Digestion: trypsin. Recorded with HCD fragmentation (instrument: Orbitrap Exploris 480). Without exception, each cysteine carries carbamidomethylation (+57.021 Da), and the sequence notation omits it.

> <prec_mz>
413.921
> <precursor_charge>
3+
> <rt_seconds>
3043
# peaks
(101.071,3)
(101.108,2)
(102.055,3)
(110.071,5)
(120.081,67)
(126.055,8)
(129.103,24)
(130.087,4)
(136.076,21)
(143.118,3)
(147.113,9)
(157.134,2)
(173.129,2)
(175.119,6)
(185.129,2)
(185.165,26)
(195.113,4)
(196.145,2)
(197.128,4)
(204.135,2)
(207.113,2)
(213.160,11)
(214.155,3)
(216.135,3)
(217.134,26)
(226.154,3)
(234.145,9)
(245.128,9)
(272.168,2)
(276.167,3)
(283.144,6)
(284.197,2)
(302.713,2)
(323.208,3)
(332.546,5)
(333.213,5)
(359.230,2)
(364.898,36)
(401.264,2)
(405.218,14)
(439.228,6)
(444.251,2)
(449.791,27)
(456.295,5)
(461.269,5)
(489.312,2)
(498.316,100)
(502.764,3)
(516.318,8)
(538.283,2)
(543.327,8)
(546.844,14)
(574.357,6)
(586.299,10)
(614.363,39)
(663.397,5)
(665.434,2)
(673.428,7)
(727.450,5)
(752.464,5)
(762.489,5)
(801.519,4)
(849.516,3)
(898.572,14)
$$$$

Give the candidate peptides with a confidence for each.
FPPPKVIQVSK, 99%

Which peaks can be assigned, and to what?
- 101.071: imm Q
- 101.108: imm K
- 120.081: imm F
- 129.103: y1-H2O+
- 130.087: y1-NH3+
- 147.113: y1+
- 185.165: int VI-CO
- 195.113: int PP
- 213.160: int VI
- 216.135: y2-H2O+
- 217.134: a2+
- 226.154: int PK
- 234.145: y2+
- 245.128: b2+
- 323.208: int PPK
- 332.546: y9+++
- 333.213: y3+
- 364.898: y10+++
- 401.264: y7++
- 444.251: y4-NH3+
- 449.791: y8++
- 461.269: y4+
- 489.312: y9-H2O++
- 498.316: y9++
- 546.844: y10++
- 574.357: y5+
- 665.434: int PKVIQV
- 673.428: y6+
- 801.519: y7+
- 898.572: y8+